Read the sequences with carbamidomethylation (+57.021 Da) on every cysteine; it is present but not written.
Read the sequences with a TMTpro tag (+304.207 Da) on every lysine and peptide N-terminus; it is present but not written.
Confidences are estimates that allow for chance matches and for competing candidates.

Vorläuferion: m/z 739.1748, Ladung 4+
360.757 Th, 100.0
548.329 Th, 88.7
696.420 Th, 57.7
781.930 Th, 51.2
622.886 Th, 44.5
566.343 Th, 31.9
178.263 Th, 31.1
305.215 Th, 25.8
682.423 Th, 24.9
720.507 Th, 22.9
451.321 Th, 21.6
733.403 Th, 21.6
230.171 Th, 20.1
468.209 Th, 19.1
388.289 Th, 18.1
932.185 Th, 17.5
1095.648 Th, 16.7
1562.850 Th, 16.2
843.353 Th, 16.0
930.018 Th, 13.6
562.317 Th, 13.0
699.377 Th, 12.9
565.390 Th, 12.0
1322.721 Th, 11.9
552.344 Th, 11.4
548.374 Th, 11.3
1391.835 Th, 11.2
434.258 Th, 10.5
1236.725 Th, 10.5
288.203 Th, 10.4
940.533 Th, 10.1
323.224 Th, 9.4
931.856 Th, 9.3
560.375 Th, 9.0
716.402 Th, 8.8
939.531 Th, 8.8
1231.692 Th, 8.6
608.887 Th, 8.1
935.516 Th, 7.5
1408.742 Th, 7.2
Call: EQHKLFPPSADYPDLRK 0.99
Mods: only the fixed ones
Elemental formula: C117[13C]21H216N28[15N]6O36
Calculated monoisotopic mass: 2952.6643 Da
Explained intensity: 67%
Bond coverage: 10 of 16
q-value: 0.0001
Protein: Creatine kinase S-type, mitochondrial (Ckmt2, Q6P8J7)
Measured neutral mass: 2952.670 Da
Stretches of unproven order: P8-D11, Y12-D14, L15-R16
Assigned peaks:
360.757 Th, 100.0 = y3++
548.329 Th, 88.7 = y6++
696.420 Th, 57.7 = b6++
781.930 Th, 51.2 = y11++
622.886 Th, 44.5 = b5++
566.343 Th, 31.9 = b4++
178.263 Th, 31.1 = unassigned
305.215 Th, 25.8 = intact tag
682.423 Th, 24.9 = unassigned
720.507 Th, 22.9 = y3
451.321 Th, 21.6 = y1
733.403 Th, 21.6 = y10++
230.171 Th, 20.1 = unassigned
468.209 Th, 19.1 = internal PPSAD
388.289 Th, 18.1 = unassigned
932.185 Th, 17.5 = unassigned
1095.648 Th, 16.7 = y6
1562.850 Th, 16.2 = y11
843.353 Th, 16.0 = unassigned
930.018 Th, 13.6 = b11++
562.317 Th, 13.0 = b2
699.377 Th, 12.9 = b3
565.390 Th, 12.0 = unassigned
1322.721 Th, 11.9 = unassigned
552.344 Th, 11.4 = unassigned
548.374 Th, 11.3 = unassigned
1391.835 Th, 11.2 = b6
434.258 Th, 10.5 = b1
1236.725 Th, 10.5 = unassigned
288.203 Th, 10.4 = unassigned
940.533 Th, 10.1 = unassigned
323.224 Th, 9.4 = unassigned
931.856 Th, 9.3 = unassigned
560.375 Th, 9.0 = unassigned
716.402 Th, 8.8 = unassigned
939.531 Th, 8.8 = unassigned
1231.692 Th, 8.6 = unassigned
608.887 Th, 8.1 = unassigned
935.516 Th, 7.5 = unassigned
1408.742 Th, 7.2 = unassigned

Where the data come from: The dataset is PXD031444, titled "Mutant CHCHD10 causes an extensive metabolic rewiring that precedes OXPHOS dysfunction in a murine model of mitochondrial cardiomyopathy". The analysed material came from Mus musculus. Sample details: material: heart. Digestion: trypsin. Fragment spectra were generated by HCD and measured on Orbitrap Fusion Lumos.